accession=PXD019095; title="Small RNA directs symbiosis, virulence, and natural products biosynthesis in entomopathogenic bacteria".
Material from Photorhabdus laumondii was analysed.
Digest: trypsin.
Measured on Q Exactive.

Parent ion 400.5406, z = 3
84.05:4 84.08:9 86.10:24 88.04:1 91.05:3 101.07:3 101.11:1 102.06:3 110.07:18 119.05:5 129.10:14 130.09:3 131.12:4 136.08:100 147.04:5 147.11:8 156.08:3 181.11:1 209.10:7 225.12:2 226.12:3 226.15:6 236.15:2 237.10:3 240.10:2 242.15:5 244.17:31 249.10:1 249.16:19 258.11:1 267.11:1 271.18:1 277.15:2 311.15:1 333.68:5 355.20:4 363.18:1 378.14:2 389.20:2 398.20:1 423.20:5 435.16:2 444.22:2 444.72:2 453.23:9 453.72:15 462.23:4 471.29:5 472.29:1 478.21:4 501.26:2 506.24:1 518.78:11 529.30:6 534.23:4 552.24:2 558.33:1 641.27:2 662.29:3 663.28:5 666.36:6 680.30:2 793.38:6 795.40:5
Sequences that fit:
* YLQEHGVEPK	almost certain, 99%
Mods: none
Calculated mass: 1198.5982 Da
Error: +1.4 ppm
Backbone bonds with an ion: 7 of 9
Source protein: Aconitate hydratase (acnA, A0A6L9JSY9)
Precursor neutral mass: 1198.600 Da
Order not fixed by the main ion series: G6-E8
Assigned peaks: 147.11 [y(1)] | 244.17 [y(2)] | 529.30 [y(5)] | 666.36 [y(6)] | 333.68 [y(6)(2+)] | 795.40 [y(7)] | 398.20 [y(7)(2+)] | 462.23 [y(8)(2+)] | 518.78 [y(9)(2+)] | 277.15 [b(2)] | 129.10 [y(1)-18] | 130.09 [y(1)-17] | 226.15 [y(2)-18] | 355.20 [y(3)-18] | 389.20 [y(7)-18(2+)] | 453.23 [y(8)-18(2+)] | 453.72 [y(8)-17(2+)] | 249.16 [a(2)] | 240.10 [int QE-18] | 242.15 [int LQ] | 249.10 [int EH-18] | 258.11 [int QE] | 267.11 [int EH] | 423.20 [int EHGV] | 84.05 [imm. E-18] | 84.08 [imm. K-17] | 86.10 [imm. L/I] | 101.07 [imm. Q] | 101.11 [imm. K] | 102.06 [imm. E] | 110.07 [imm. H] | 136.08 [imm. Y]